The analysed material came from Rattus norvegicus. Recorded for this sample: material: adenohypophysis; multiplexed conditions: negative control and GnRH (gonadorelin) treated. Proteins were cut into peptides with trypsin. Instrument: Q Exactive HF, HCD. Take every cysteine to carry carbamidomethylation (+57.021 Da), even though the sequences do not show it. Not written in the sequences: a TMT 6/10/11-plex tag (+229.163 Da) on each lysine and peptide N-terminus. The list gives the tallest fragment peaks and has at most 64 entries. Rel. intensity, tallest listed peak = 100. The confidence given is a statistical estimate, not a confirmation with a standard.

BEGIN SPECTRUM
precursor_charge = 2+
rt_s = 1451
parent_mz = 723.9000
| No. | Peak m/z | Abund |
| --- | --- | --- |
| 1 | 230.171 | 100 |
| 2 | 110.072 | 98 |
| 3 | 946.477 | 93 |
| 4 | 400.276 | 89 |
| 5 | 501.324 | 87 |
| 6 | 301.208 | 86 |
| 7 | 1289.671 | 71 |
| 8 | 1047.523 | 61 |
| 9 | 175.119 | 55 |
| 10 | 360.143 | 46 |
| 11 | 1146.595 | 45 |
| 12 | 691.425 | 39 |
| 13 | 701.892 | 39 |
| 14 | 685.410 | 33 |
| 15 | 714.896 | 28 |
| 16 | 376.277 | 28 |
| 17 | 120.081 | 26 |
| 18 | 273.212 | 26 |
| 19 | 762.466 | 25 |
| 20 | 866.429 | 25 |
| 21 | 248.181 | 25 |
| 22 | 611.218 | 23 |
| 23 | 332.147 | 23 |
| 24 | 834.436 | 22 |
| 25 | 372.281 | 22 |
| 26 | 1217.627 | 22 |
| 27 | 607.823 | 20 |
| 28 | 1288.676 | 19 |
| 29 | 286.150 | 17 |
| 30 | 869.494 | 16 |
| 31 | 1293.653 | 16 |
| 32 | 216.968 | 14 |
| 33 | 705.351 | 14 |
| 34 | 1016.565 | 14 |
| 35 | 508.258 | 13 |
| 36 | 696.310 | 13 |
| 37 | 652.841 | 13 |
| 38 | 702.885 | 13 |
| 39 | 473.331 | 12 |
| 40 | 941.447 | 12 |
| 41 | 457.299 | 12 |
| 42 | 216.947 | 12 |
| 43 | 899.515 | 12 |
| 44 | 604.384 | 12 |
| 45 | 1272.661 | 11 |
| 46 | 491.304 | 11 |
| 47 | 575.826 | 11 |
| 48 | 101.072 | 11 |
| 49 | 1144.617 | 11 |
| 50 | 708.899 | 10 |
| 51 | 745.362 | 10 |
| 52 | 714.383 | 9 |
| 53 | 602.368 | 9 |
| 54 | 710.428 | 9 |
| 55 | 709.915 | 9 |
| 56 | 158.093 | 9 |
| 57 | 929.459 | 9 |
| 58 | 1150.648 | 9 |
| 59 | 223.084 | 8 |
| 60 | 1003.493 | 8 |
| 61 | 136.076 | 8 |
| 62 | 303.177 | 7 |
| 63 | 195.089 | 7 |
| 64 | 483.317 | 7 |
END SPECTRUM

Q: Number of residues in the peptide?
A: It contains 11 residues.

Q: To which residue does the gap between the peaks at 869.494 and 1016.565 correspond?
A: Gap: 147.071 | Match: phenylalanine (F) | Residue mass: 147.068

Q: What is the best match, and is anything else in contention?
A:
  AVTPSPSFQQR: very high

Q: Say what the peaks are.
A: Imm-Q at 101.072, Imm-F at 120.081, y(1)-NH3 at 158.093, y(1) at 175.119, intact tag at 230.171, a(1) at 273.212, y(2)-NH3 at 286.150, b(1) at 301.208, y(2) at 303.177, a(2) at 372.281, b(2) at 400.276, a(3) at 473.331, b(3)-H2O at 483.317, b(3) at 501.324, b(5) at 685.410, precursor-H2O^2 at 714.896, y(6)-NH3 at 745.362, b(7) at 869.494, y(8) at 946.477, b(8) at 1016.565, y(9) at 1047.523, b(9) at 1144.617, y(10) at 1146.595

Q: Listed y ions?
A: y1, y2, y8, y9 and y10.